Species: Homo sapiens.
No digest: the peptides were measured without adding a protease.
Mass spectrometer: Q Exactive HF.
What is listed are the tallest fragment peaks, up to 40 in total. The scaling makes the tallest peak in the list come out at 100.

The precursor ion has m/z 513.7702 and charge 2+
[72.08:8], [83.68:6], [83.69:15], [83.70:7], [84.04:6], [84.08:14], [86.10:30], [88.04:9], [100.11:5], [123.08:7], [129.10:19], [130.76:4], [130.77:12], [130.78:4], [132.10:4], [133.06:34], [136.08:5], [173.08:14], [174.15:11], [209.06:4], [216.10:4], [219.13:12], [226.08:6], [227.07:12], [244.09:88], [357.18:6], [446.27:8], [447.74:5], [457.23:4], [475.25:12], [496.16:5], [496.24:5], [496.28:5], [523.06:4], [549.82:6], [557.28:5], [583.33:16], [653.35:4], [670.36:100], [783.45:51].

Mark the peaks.
y6 670.36, b2 244.09, y7 783.45, imm L/I 86.10, y5 583.33, b2-17 227.07, y2 219.13, a1 88.04, y4 446.27, b2-18 226.08, b3 357.18, imm Q-17 84.04, y8-17^2+ 447.74, a2 216.10, y1 132.10

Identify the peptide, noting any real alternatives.
DQISHRASL
Confidence: 0.99

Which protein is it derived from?
Zinc finger CCCH-type antiviral protein 1 (ZC3HAV1, Q7Z2W4), residues 277 to 285.

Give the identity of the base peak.
The peak at m/z 670.36 comes from y6, that is, the last 6 residues (SHRASL), charge 1+.

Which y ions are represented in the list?
y1, y2, y4, y5, y6 and y7.

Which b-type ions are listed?
b2 and b3.